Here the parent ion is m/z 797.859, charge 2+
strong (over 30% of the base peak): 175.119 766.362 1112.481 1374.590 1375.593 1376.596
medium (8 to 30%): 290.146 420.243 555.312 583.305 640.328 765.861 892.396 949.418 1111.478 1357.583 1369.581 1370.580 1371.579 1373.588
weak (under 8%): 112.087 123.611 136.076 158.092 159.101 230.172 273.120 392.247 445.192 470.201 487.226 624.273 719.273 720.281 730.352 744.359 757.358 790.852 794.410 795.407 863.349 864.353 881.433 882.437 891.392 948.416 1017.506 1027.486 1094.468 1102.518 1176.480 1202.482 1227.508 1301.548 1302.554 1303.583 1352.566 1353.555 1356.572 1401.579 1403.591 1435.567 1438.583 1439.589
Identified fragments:
y1 +R: 175.119
y2 +D: 290.146
b1 +[+304.2071]-D: 420.243
b2 +Y: 583.305
b3 +G: 640.328
b6 +PGS: 881.433
y1-NH3: 158.092
y2-NH3: 273.120
y5-CH4SO: 487.226
y9-CH4SO: 891.392
y10-CH4SO: 948.416
y11-CH4SO: 1111.478
a1: 392.247
a2: 555.312
precursor-CH4SO 2+: 765.861
imm(R-NH3): 112.087
imm(Y): 136.076
Candidate: [+304.2071]-DYGPGSYGGM[+15.9949]DR - 99%
Mods: a TMTpro tag on the N-terminus and oxidation on M10 | Calculated mass: 1593.7054 Da | Share of listed intensity explained: 24% | Bond coverage: 6 of 11 | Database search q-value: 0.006 | Organism: Homo sapiens | Measured neutral mass: 1593.703 Da | Stretches of unproven order: P4-S6, Y7-M10

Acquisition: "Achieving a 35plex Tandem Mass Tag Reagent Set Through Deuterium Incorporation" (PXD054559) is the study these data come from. Biological source: Homo sapiens. Enzyme: trypsin. Fragmentation mode: HCD.